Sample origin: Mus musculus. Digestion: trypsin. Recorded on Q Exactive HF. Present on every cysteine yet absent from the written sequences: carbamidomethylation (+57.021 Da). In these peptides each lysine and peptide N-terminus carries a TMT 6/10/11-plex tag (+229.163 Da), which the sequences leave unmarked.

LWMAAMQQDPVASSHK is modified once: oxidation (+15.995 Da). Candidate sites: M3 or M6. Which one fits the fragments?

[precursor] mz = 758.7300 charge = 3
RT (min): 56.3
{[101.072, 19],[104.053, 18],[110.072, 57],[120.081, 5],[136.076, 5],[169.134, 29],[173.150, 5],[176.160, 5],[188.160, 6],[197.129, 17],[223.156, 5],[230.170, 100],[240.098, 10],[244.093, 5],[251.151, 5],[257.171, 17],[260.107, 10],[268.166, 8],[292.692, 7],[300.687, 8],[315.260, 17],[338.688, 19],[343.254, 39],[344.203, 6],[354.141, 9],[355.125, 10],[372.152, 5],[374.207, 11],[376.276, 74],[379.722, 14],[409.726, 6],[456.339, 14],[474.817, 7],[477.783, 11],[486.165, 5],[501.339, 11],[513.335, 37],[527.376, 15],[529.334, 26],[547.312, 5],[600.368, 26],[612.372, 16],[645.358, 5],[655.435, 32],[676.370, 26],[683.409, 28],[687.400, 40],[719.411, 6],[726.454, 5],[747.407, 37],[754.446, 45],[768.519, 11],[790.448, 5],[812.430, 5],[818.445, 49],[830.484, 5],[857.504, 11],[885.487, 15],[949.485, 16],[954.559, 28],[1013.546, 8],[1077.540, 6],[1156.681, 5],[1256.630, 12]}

Ion(s) b3 at 676.370, b4 at 747.407 and b5 at 818.445: match for M3, no match for M6. M3 is the modified position, so the peptide reads LWM(ox)AAMQQDPVASSHK.

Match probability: 99%
Annotation: 230.17 = whole tag; 376.28 = y1; 110.07 = Imm-H; 818.45 = b5; 754.45 = b5-CH4SO; 687.40 = y4; 343.25 = b1; 747.41 = b4; 513.34 = y2; 169.13 = int. PV-CO; 954.56 = y7; 683.41 = b4-CH4SO; 600.37 = y3; 529.33 = b2; 676.37 = b3; 101.07 = Imm-Q; 104.05 = Imm-M; 257.17 = y2²⁺; 315.26 = a1; 197.13 = int. PV; 949.49 = b6; 612.37 = b3-CH4SO; 885.49 = b6-CH4SO; 379.72 = y5²⁺; 1256.63 = b9-CH4SO; 501.34 = a2; 857.50 = y6; 477.78 = y7²⁺; 260.11 = int. MQ; 268.17 = int. PVA; 1013.55 = b7-CH4SO; 300.69 = y3²⁺; 1077.54 = b7; 719.41 = a4; 344.20 = y4²⁺; 790.45 = a5; 244.09 = int. QD; 372.15 = int. QQD